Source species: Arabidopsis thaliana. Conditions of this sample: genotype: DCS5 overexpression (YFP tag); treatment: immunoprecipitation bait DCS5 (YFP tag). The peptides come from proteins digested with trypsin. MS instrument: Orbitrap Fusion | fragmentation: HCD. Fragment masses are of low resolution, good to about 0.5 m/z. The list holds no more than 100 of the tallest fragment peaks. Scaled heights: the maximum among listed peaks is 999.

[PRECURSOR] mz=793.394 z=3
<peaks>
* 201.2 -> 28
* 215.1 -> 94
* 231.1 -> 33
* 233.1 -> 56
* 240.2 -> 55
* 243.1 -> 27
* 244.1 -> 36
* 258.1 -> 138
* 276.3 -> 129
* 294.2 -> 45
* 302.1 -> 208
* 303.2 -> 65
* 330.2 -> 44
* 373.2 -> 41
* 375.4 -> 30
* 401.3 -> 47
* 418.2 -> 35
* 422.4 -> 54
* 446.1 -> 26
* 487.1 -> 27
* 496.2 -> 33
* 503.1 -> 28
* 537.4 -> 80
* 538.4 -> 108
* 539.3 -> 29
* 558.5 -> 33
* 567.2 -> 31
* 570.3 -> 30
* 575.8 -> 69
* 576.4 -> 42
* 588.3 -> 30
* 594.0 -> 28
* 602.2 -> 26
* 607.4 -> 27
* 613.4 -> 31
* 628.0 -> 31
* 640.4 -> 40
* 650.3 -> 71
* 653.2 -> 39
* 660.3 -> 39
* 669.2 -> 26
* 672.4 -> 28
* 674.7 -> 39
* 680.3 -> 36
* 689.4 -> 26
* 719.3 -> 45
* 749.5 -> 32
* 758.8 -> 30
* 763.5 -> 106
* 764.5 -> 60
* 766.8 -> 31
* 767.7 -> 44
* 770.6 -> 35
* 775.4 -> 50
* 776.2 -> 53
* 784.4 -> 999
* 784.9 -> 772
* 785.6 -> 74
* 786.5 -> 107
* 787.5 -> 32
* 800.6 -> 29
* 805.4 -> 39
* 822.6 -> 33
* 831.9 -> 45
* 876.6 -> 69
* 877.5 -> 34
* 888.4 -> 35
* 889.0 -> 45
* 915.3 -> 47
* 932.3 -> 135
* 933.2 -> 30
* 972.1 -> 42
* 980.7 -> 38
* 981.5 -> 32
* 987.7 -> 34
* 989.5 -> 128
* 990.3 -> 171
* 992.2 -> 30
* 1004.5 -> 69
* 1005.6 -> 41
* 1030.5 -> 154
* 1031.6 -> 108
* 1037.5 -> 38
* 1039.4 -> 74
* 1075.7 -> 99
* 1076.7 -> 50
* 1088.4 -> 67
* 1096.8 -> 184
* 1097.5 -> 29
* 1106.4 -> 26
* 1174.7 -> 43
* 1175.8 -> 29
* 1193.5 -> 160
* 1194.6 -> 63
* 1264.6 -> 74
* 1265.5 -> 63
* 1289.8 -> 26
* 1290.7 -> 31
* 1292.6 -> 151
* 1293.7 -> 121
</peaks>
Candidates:
  SVDVDSNEQDDVAQILLDKFK (99%)
Mods: none
Elemental formula: C102H164N26O39
Matched intensity: 23%
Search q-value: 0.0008
Protein match: Probable alpha,alpha-trehalose-phosphate synthase [UDP-forming] 7 (TPS7, Q9LMI0)
Position in protein: 109-129
Species: Arabidopsis thaliana
Neutral mass: 2377.160 Da
Stretches of unproven order: S1-V2, S6-D10, D18-K19, F20-K21
Ion assignments: b_3 at 302.1, y_19++ at 1096.8, y_16++ at 932.3, y_2-H2O at 276.3, y_17++ at 989.5, y_9++ at 538.4, y_6 at 763.5, y_9 at 1075.7, y_4 at 537.4, y_5 at 650.3, y_8 at 1004.5, y_7 at 876.6, y_6 iso1 at 764.5, y_9 iso1 at 1076.7, y_2 at 294.2, y_10 at 1174.7, y_8 iso1 at 1005.6, y_7 iso1 at 877.5, y_10 iso1 at 1175.8, y_11 at 1289.8